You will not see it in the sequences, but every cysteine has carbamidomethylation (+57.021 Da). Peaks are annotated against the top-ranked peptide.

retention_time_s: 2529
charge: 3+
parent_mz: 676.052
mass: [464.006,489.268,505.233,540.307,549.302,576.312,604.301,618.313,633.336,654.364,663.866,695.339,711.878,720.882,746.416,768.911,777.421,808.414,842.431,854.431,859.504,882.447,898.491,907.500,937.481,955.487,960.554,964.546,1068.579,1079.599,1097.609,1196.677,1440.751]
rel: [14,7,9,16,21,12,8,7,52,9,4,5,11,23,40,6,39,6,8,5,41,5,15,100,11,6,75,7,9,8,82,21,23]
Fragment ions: [(576.31, "y6"), (633.34, "y7"), (746.42, "y8"), (859.50, "y9"), (960.55, "y10"), (1097.61, "y11"), (549.30, "y11++"), (1196.68, "y12"), (1440.75, "y14"), (720.88, "y14++"), (777.42, "y15++"), (907.50, "y17++"), (1079.60, "y11-H2O"), (540.31, "y11-H2O++"), (654.36, "y13-H2O++"), (711.88, "y14-H2O++"), (768.91, "y15-NH3++"), (842.43, "y16-NH3++"), (898.49, "y17-H2O++"), (505.23, "FIDE internal")]
Sequences that fit:
#1 VILFIDEVHTLIGSGTVGR	confident
Calculated mass: 2025.1259 Da | Matched intensity: 87% | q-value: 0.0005 | Measured neutral mass: 2025.134 Da | Residues the ladder does not order: V1-I2, L3-F4, D6-E7, S14-R19

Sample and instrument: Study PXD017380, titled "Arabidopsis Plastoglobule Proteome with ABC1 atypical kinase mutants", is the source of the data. Sample from Arabidopsis thaliana. Recorded for this sample: strain: Col-0; time: 2.5 weeks growth; medium: soil, 16 hour photoperiod. Protease for the digest: trypsin. Measured on Q Exactive.